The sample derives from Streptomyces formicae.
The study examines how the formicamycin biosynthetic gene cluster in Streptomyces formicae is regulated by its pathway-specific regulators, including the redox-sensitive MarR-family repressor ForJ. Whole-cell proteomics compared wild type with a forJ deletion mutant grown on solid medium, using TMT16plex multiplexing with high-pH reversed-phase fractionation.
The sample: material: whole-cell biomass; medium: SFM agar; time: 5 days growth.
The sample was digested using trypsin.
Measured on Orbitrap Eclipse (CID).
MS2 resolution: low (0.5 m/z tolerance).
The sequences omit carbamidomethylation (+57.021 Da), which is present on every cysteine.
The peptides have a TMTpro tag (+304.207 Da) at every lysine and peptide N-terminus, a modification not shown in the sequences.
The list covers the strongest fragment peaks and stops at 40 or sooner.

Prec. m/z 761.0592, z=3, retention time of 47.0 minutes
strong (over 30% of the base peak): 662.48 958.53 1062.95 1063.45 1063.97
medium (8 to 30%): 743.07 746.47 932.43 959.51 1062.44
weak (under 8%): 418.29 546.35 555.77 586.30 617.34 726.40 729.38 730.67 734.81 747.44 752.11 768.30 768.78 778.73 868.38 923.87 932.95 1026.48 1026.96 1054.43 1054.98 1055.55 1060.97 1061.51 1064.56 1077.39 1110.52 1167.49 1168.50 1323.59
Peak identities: b1 (418.29), b2 (546.35), b8++ (586.30), b3 (617.34), y9++ (662.48), b4-NH3 (729.38), b4 (746.47), b4 isotope (747.44), y11++ (768.30), y13++ (868.38), y14++ (932.43), b6 (958.53), b6 isotope (959.51), y7 (1110.52), y9 (1323.59)
Best candidate: IQAEPDGRPCACGNK
Assignment confidence: 85%
PTMs: only the fixed ones
Elemental formula: C82[13C]14H159N25[15N]4O30S2
Calculated monoisotopic mass: 2280.1600 Da
Explained intensity: 44%
Backbone bonds with an ion: 6 of 14
Source protein: Mlc, transcriptional repressor of MalT (The transcriptional activator of maltose regulon) and manXYZ operon (KY5_6925, A0A291QKF6)
Residues: 240-254
Species: Streptomyces formicae
Peptide ends: one end was not made by the enzyme